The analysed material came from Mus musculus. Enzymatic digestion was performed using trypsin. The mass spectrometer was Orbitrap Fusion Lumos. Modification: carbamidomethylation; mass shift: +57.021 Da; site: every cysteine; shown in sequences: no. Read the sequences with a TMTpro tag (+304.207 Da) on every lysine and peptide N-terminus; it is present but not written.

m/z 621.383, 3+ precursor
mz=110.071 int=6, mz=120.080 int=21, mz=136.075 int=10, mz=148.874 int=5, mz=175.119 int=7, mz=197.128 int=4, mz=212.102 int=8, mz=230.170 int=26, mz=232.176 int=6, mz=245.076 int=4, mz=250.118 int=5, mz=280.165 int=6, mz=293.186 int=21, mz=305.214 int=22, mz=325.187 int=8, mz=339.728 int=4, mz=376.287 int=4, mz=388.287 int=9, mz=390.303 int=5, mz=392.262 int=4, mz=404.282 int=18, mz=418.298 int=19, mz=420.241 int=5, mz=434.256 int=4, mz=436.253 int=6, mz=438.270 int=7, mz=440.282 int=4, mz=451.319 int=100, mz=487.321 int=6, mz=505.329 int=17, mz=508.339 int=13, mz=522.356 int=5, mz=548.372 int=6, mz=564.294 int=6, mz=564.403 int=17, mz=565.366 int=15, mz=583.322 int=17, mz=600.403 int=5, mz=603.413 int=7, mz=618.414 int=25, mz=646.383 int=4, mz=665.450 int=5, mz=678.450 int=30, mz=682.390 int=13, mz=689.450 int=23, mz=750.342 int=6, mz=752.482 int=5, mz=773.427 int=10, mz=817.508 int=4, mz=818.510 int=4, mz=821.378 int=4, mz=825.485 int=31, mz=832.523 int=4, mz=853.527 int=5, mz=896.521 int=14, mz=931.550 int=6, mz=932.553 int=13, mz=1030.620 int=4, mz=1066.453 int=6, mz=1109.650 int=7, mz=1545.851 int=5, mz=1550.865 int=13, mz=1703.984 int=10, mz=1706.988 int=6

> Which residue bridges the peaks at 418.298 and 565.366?
Observed difference: 147.068. Matching residue: phenylalanine (F). Residue mass: 147.068.

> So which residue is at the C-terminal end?
Lysine [K].

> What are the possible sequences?
LFLM[Oxidation]AITSTLK
Probability correct: 99%

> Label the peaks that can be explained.
| m/z | ion |
|---|---|
| 451.32 | y1 |
| 564.40 | y2 |
| 665.45 | y3 |
| 752.48 | y4 |
| 853.53 | y5 |
| 418.30 | b1 |
| 565.37 | b2 |
| 678.45 | b3 |
| 825.49 | b4 |
| 896.52 | b5 |
| 832.52 | b5-CH4SO |
| 390.30 | a1 |
| 120.08 | F immonium |
| 305.21 | intact tag |

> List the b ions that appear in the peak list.
b1, b2, b3, b4 and b5.

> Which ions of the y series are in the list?
y1, y2, y3, y4 and y5.

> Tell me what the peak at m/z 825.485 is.
That's b4 at m/z 825.485, in other words the first 4 residues (LFLM), charge 1+.

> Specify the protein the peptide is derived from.
Mediator of RNA polymerase II transcription subunit 16 (Med16, Q6PGF3), residues 538 to 548.